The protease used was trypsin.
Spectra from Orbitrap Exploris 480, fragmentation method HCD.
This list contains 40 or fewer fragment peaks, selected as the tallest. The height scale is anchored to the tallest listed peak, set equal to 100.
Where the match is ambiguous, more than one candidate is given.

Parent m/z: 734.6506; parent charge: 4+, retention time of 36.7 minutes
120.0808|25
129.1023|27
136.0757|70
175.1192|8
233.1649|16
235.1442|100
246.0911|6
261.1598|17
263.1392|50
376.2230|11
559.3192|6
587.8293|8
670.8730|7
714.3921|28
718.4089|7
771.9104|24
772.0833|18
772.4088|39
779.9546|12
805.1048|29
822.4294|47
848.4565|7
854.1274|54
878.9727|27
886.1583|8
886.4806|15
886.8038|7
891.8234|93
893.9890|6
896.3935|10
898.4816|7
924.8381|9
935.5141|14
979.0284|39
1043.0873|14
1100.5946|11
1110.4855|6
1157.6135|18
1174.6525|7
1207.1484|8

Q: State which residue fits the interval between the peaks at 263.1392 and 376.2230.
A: The distance between the peaks is 113.0838, which fits the residue mass of leucine or isoleucine (L/I), 113.0841.

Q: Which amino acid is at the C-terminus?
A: Arginine (R).

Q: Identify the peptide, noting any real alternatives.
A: YVLFVNDKSLLTDSYSQYLRNKIR
Confidence: confident

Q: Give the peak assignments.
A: 175.12 -> y(1), 670.87 -> y(10) 2+, 714.39 -> y(11) 2+, 771.91 -> y(12) 2+, 822.43 -> y(13) 2+, 878.97 -> y(14) 2+, 935.51 -> y(15) 2+, 979.03 -> y(16) 2+, 1043.09 -> y(17) 2+, 1100.59 -> y(18) 2+, 1157.61 -> y(19) 2+, 772.08 -> y(19) 3+, 1207.15 -> y(20) 2+, 805.10 -> y(20) 3+, 854.13 -> y(21) 3+, 891.82 -> y(22) 3+, 924.84 -> y(23) 3+, 263.14 -> b(2), 376.22 -> b(3), 235.14 -> a(2), 233.16 -> internal LF-CO, 261.16 -> internal LF, 120.08 -> imm F, 136.08 -> imm Y, 772.41 -> y(12) 2+ 13C

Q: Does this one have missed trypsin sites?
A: The enzyme failed to cut after K8, R20 and K22, giving a count of 3.